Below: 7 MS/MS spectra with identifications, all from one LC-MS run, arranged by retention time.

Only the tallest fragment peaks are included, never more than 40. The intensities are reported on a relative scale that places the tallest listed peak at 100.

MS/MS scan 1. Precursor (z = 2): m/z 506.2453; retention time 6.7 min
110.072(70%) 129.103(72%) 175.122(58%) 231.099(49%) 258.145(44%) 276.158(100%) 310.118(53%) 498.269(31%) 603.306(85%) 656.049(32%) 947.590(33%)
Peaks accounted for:
- 175.122: y1
- 603.306: y4
- 310.118: b3
- 110.072: imm. H
Peptide call: DGHVYHQR
Estimated confidence: fairly high
Mods: none | Calculated mass: 1010.4682 Da | Explained intensity: 42% | Order not shown by the fragments: D1-H3, Y5-Q7

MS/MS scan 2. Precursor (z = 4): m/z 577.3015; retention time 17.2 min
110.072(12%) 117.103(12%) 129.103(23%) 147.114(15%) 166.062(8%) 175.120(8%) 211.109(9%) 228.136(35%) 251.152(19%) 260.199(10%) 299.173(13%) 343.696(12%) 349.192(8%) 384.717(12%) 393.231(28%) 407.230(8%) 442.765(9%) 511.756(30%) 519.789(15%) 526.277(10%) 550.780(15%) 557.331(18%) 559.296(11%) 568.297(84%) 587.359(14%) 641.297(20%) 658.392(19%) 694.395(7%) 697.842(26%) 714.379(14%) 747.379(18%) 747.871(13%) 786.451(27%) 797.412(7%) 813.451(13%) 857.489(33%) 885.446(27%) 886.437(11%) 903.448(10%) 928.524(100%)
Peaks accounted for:
- 147.114: y1
- 260.199: y2
- 557.331: y5
- 694.395: y6
- 526.277: y9^2+
- 641.297: y11^2+
- 697.842: y12^2+
- 747.379: y13^2+
- 714.379: b7
- 813.451: b8
- 407.230: b8^2+
- 129.103: y1-18
- 110.072: imm. H
Peptide call: KGEKDGVVVIDDYGHHPAEIK
Estimated confidence: fairly high
Mods: none | Calculated mass: 2305.1703 Da | Explained intensity: 25% | Order not shown by the fragments: K1-V7, Y13-H15, P17-E19

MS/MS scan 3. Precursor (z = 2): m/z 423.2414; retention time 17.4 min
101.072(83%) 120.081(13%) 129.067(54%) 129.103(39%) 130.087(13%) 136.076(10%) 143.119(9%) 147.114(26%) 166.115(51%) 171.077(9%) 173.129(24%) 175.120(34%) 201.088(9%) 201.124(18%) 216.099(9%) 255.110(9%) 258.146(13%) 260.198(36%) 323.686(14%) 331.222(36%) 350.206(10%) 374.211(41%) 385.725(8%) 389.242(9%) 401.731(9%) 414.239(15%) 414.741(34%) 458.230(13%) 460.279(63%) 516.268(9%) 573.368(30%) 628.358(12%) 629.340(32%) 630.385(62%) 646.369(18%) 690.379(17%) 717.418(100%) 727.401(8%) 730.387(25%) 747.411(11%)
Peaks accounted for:
- 147.114: y1
- 260.198: y2
- 389.242: y3
- 460.279: y4
- 573.368: y5
- 630.385: y6
- 717.418: y7
- 129.067: b2
- 216.099: b3
- 129.103: y1-18
- 130.087: y1-17
- 350.206: y7-18^2+
- 385.725: y8-18^2+
- 255.110: b4-18
- 101.072: a2
- 414.239: p-18^2+
- 201.088: int AE
- 258.146: int SGL
Peptide call: GASGLAELK
Estimated confidence: high
Mods: none | Calculated mass: 844.4654 Da | Explained intensity: 57% | Order not shown by the fragments: G1-A2

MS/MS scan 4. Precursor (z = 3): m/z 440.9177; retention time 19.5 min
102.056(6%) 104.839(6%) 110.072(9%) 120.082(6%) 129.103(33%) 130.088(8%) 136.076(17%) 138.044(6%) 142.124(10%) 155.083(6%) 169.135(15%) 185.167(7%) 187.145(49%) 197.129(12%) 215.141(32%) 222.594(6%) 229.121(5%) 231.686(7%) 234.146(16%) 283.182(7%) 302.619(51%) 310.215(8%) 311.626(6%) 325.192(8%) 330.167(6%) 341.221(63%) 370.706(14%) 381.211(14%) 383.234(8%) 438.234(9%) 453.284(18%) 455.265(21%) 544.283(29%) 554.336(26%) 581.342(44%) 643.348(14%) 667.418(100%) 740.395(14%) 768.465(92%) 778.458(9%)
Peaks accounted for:
- 234.146: y2
- 381.211: y3
- 544.283: y4
- 643.348: y5
- 740.395: y6
- 370.706: y6^2+
- 283.182: b3
- 453.284: b5
- 581.342: b7
- 129.103: y1-18
- 130.088: y1-17
- 120.082: imm. F
- 136.076: imm. Y
Peptide call: KPGVAAGPVYFSK
Estimated confidence: high
Mods: none | Calculated mass: 1319.7238 Da | Explained intensity: 29% | Order not shown by the fragments: K1-G3, V4-A5, A6-G7, S12-K13
Likely interfering peptide: ITLVNPPK (2+), giving b2 215.141, y3 341.221, y4 455.265, y5 554.336, y6 667.418, y7 768.465

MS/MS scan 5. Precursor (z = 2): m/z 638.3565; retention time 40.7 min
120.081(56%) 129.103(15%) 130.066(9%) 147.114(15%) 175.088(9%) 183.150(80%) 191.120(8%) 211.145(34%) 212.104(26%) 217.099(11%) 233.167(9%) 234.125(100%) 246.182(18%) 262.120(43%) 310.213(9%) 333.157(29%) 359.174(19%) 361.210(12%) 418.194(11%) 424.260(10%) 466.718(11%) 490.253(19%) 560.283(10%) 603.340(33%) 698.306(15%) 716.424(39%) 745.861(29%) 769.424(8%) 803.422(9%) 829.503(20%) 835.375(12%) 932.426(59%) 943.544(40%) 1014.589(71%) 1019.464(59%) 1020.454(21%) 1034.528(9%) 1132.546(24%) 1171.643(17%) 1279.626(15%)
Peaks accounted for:
- 147.114: y1
- 246.182: y2
- 361.210: y3
- 490.253: y4
- 603.340: y5
- 716.424: y6
- 829.503: y7
- 943.544: y8
- 1014.589: y9
- 262.120: b2
- 333.157: b3
- 560.283: b5
- 129.103: y1-18
- 769.424: b7-17
- 234.125: a2
- 120.081: imm. F
Peptide call: NFANLLLEDVK
Estimated confidence: high
Mods: none | Calculated mass: 1274.6871 Da | Explained intensity: 51% | Order not shown by the fragments: N1-F2

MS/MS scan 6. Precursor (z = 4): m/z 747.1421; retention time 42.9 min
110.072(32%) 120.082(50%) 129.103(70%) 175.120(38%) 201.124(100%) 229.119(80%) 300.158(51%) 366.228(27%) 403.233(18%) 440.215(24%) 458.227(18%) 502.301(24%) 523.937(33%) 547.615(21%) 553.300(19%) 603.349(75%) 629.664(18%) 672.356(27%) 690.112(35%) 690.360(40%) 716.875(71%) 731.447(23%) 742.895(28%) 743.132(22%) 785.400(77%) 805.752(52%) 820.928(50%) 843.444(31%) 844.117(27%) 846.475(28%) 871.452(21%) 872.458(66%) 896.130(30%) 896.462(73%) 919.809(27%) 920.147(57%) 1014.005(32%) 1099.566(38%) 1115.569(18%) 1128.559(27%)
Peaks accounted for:
- 175.120: y1
- 403.233: y3
- 502.301: y4
- 603.349: y5
- 731.447: y6
- 366.228: y6^2+
- 846.475: y7
- 716.875: y13^2+
- 785.400: y14^2+
- 523.937: y14^3+
- 820.928: y15^2+
- 547.615: y15^3+
- 629.664: y17^3+
- 1115.569: y20^2+
- 805.752: y22^3+
- 843.444: y23^3+
- 872.458: y24^3+
- 896.130: y25^3+
- 672.356: y25^4+
- 919.809: y26^3+
- 690.112: y26^4+
- 229.119: b2
- 300.158: b3
- 458.227: b5
- 871.452: b9
- 1099.566: b11
- 1014.005: b20^2+
- 440.215: b5-18
- 553.300: b6-18
- 201.124: a2
- 742.895: p-17^4+
- 110.072: imm. H
- 120.082: imm. F
- 690.360: y26^4+ 13C
- 896.462: y25^3+ 13C
- 920.147: y26^3+ 13C
Peptide call: DLAASLGKDVEFVAHGGETELDKTVIDR
Estimated confidence: high
Mods: none | Calculated mass: 2984.5091 Da | Explained intensity: 91% | Order not shown by the fragments: D1-L2, G7-K8, V10-E11, F12-V13, G16-E20, I26-D27

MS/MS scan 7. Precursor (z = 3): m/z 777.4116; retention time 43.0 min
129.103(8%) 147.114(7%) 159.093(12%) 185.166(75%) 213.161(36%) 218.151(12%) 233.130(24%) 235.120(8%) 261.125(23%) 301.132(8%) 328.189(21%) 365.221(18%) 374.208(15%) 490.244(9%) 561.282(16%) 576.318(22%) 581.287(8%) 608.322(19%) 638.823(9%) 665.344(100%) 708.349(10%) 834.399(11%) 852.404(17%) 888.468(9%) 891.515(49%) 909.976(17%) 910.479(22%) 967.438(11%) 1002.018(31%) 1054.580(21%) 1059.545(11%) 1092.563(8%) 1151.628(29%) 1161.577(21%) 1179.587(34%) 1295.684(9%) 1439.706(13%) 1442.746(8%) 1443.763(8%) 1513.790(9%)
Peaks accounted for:
- 147.114: y1
- 218.151: y2
- 365.221: y3
- 608.322: y5
- 665.344: y6
- 891.515: y8
- 1054.580: y9
- 1151.628: y10
- 576.318: y10^2+
- 1295.684: y12
- 1442.746: y13
- 1513.790: y14
- 909.976: y17^2+
- 1002.018: y19^2+
- 213.161: b2
- 328.189: b3
- 888.468: b9
- 1092.563: b11
- 1179.587: b12
- 638.823: b13^2+
- 1439.706: b14
- 129.103: y1-18
- 1161.577: b12-18
- 581.287: b12-18^2+
- 185.166: a2
- 233.130: int PY-28
- 235.120: int PH
- 261.125: int PY
- 301.132: int GGW
- 374.208: int PYL
- 490.244: int PSPHA
- 561.282: int PSPHAA
- 159.093: imm. W
- 910.479: y17^2+ 13C
Peptide call: VLDPSPHAAFGSPYLIGGWFAK
Estimated confidence: high
Mods: none | Calculated mass: 2329.1895 Da | Explained intensity: 91% | Order not shown by the fragments: V1-L2, P4-S5, P6-A8, G18-W19

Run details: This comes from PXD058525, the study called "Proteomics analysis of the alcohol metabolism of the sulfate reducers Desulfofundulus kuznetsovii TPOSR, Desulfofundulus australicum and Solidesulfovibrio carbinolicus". Label-free proteomics of sulfate-reducing bacteria grown on different alcohols as electron donors, with lactate as a non-alcohol control, to identify the alcohol dehydrogenases and aldehyde oxidoreductases used. Desulfofundulus kuznetsovii TPOSR was grown on methanol, ethanol, propanediols, butanol, pentanol and heptanol, with and without cobalt and vitamin B12. Desulfofundulus australicum and Solidesulfovibrio carbinolicus were grown on methanol, ethanol and lactate, in biological triplicates. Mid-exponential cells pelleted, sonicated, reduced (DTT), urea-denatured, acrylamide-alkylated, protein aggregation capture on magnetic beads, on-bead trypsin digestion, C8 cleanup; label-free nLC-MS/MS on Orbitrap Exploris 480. The peptides come from proteins digested with trypsin. MS2 spectra: HCD, acquired on Orbitrap Exploris 480.